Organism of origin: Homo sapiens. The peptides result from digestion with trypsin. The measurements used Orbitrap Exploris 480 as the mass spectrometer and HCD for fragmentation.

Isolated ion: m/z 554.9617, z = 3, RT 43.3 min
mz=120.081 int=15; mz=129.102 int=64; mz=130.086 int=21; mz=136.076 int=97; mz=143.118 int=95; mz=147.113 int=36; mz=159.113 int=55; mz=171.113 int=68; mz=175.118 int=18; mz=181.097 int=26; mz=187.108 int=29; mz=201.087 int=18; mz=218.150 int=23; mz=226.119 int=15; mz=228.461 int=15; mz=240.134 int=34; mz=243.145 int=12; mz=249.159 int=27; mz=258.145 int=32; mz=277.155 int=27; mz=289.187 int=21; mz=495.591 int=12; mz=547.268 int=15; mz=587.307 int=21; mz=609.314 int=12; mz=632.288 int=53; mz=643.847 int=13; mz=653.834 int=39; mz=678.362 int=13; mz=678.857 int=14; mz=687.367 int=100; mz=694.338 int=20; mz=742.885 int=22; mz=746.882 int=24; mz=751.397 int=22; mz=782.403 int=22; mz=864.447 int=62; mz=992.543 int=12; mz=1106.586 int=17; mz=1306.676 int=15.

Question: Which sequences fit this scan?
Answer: VASVAENKGLFEEAAK (confident, 99%)

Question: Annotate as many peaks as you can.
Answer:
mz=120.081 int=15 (immonium F); mz=129.102 int=64 (y1-H2O); mz=130.086 int=21 (y1-NH3); mz=136.076 int=97 (unknown); mz=143.118 int=95 (a2); mz=147.113 int=36 (y1); mz=159.113 int=55 (int(SV-CO)); mz=171.113 int=68 (b2); mz=175.118 int=18 (unknown); mz=181.097 int=26 (unknown); mz=187.108 int=29 (int(SV)); mz=201.087 int=18 (int(AE)); mz=218.150 int=23 (y2); mz=226.119 int=15 (unknown); mz=228.461 int=15 (unknown); mz=240.134 int=34 (b3-H2O); mz=243.145 int=12 (int(NK)); mz=249.159 int=27 (unknown); mz=258.145 int=32 (b3); mz=277.155 int=27 (unknown); mz=289.187 int=21 (y3); mz=495.591 int=12 (unknown); mz=547.268 int=15 (y5); mz=587.307 int=21 (unknown); mz=609.314 int=12 (y11-H2O++); mz=632.288 int=53 (unknown); mz=643.847 int=13 (unknown); mz=653.834 int=39 (y12++); mz=678.362 int=13 (unknown); mz=678.857 int=14 (unknown); mz=687.367 int=100 (unknown); mz=694.338 int=20 (y6); mz=742.885 int=22 (unknown); mz=746.882 int=24 (y14++); mz=751.397 int=22 (unknown); mz=782.403 int=22 (y15++); mz=864.447 int=62 (y8); mz=992.543 int=12 (y9); mz=1106.586 int=17 (y10); mz=1306.676 int=15 (y12).

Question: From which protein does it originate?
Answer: Nuclear pore complex protein Nup93 (NUP93, Q8N1F7), residues 612 to 627.

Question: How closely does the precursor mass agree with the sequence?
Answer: A theoretical m/z of 554.9614 puts the error at +0.5 ppm.

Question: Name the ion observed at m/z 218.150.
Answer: m/z 218.150 is due to y2, that is, the last 2 residues (AK), charge 1+.